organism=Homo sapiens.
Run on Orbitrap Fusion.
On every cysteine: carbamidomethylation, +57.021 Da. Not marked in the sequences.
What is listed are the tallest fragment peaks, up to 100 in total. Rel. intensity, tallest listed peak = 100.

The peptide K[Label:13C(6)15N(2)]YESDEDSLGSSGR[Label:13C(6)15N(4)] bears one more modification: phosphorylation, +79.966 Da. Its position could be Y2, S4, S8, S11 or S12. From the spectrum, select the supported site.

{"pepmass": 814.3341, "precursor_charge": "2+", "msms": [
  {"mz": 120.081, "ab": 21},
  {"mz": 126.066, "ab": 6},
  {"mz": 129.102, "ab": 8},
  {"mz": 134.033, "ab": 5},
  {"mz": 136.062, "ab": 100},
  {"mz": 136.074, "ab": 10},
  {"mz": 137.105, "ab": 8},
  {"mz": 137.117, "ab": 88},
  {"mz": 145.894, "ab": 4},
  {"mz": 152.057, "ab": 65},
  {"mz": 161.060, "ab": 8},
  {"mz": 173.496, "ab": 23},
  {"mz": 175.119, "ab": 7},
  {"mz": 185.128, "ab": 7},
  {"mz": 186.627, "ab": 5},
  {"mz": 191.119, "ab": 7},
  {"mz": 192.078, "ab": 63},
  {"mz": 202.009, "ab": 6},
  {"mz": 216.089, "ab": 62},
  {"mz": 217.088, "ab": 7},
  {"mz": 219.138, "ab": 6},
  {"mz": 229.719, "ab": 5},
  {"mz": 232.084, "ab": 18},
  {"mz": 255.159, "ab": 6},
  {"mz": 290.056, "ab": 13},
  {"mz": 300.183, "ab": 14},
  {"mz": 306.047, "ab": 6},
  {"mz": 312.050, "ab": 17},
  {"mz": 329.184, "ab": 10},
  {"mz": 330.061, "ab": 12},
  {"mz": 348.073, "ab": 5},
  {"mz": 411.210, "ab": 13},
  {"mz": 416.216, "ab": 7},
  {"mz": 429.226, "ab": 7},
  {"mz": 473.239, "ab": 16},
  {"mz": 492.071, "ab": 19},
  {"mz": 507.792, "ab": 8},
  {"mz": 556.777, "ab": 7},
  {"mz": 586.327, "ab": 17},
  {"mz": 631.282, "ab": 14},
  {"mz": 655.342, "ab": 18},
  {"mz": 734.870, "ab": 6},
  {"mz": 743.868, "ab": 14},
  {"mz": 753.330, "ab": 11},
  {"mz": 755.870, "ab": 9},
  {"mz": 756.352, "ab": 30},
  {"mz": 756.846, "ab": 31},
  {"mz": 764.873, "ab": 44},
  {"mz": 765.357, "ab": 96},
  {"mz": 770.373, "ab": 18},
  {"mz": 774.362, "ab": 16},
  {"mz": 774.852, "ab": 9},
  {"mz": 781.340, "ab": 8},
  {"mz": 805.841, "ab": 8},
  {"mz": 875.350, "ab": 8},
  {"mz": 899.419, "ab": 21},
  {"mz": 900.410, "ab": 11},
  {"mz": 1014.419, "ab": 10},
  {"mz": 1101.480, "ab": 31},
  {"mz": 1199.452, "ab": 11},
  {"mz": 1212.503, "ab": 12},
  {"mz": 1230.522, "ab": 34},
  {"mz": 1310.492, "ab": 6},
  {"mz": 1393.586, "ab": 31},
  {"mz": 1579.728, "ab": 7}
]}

The site turns out to be S8: K[Label:13C(6)15N(2)]YESDEDS[Phospho]LGSSGR[Label:13C(6)15N(4)]. The fragment evidence, y4 at 416.216, y5 at 473.239 and y6 at 586.327, agrees with S8 but not with S11. The site that agrees with b5 at 631.282, y7 at 753.330 and b7 at 875.350 is S8 and not S4. The ions y3 at 329.184, y5 at 473.239 and y6 at 586.327 fit S8 and not S12.

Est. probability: 0.99
Assigned peaks: parent-H3PO4^2+ 765.36 | y12-H3PO4 1230.52 | y13-H3PO4 1393.59 | y11-H3PO4 1101.48 | y9-H3PO4 899.42 | y8-H3PO4 770.37 | y7-H3PO4 655.34 | y6 586.33 | y5 473.24 | b5 631.28 | b2 300.18 | b3-H2O 411.21 | y9-H3PO4 13C 900.41 | y7 753.33 | y11 1199.45 | y3 329.18 | Y immonium 136.07 | parent-NH3^2+ 805.84 | b7 875.35 | y1 185.13 | y4 416.22 | b3 429.23 | y12-H2O 1310.49